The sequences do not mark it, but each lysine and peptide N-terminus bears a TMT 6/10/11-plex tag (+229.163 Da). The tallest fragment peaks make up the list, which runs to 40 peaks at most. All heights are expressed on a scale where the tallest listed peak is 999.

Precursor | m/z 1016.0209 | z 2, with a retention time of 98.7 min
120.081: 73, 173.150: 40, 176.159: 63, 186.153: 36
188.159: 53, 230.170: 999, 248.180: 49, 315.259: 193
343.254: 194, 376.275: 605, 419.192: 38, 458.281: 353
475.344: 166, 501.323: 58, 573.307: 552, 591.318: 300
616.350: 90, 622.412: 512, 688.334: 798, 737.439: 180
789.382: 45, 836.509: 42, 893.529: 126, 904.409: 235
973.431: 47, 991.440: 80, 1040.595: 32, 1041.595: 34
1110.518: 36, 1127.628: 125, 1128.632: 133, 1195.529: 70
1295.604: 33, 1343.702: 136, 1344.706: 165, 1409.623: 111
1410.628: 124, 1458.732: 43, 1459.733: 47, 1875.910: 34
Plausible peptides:
1. IDDDTDSFGVDFVK (secure, 99%)
PTMs: only the fixed ones
Elemental formula: C85[13C]8H141N17[15N]2O31
Monoisotopic mass: 2030.0250 Da
Mass error: +1.1 ppm
Backbone bonds with an ion: 13 of 13
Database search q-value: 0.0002
From protein: Hulk, isoform F (hlk, E1JGY6)
Species: Drosophila melanogaster
Peak assignments:
120.081: 73 <immonium F>, 173.150: 40 <?>, 176.159: 63 <?>, 186.153: 36 <?>
188.159: 53 <?>, 230.170: 999 <cleaved tag>, 248.180: 49 <?>, 315.259: 193 <a1>
343.254: 194 <b1>, 376.275: 605 <y1>, 419.192: 38 <int FGVD>, 458.281: 353 <b2>
475.344: 166 <y2>, 501.323: 58 <?>, 573.307: 552 <b3>, 591.318: 300 <?>
616.350: 90 <?>, 622.412: 512 <y3>, 688.334: 798 <b4>, 737.439: 180 <y4>
789.382: 45 <b5>, 836.509: 42 <y5>, 893.529: 126 <y6>, 904.409: 235 <b6>
973.431: 47 <b7-H2O>, 991.440: 80 <b7>, 1040.595: 32 <y7>, 1041.595: 34 <y7 M+1>
1110.518: 36 <?>, 1127.628: 125 <y8>, 1128.632: 133 <y8 M+1>, 1195.529: 70 <b9>
1295.604: 33 <?>, 1343.702: 136 <y10>, 1344.706: 165 <y10 M+1>, 1409.623: 111 <b11>
1410.628: 124 <b11 M+1>, 1458.732: 43 <y11>, 1459.733: 47 <y11 M+1>, 1875.910: 34 <?>

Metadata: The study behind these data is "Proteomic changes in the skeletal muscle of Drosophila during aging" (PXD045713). Taxon: Drosophila melanogaster. Digested with trypsin. Spectra were recorded on Orbitrap Fusion using HCD fragmentation.